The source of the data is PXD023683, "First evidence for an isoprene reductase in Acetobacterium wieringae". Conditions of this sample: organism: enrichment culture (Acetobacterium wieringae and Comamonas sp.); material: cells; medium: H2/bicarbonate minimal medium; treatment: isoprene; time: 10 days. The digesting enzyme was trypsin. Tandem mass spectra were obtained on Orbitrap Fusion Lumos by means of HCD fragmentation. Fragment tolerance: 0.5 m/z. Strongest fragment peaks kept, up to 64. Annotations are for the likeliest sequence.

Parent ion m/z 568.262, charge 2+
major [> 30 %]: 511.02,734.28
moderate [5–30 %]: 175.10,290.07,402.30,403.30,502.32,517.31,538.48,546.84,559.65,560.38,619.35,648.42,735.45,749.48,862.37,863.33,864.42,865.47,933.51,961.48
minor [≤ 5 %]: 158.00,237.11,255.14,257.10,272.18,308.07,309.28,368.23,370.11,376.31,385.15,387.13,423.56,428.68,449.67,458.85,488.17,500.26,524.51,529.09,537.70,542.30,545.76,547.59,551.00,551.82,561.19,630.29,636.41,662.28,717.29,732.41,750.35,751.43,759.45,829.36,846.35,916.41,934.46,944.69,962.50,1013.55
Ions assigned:
- y1, 175.10
- y3, 402.30
- y4, 517.31
- y5, 648.42
- y6, 749.48
- y7, 864.42
- y8^2, 511.02
- b2, 272.18
- b3, 387.13
- b5, 619.35
- b6, 734.28
- b7, 862.37
- b8, 961.48
- y7-18, 846.35
- b2-17, 255.14
- b3-17, 370.11
- a8, 933.51
- y3 isotope, 403.30
- b6 isotope, 735.45
- y6 isotope, 750.35
- b7 isotope, 863.33
- y7 isotope, 865.47
- b8 isotope, 962.50
Suggested sequence: DRDTMDQVR
Estimated confidence: 99%
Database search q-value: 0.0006; Precursor neutral mass: 1134.509 Da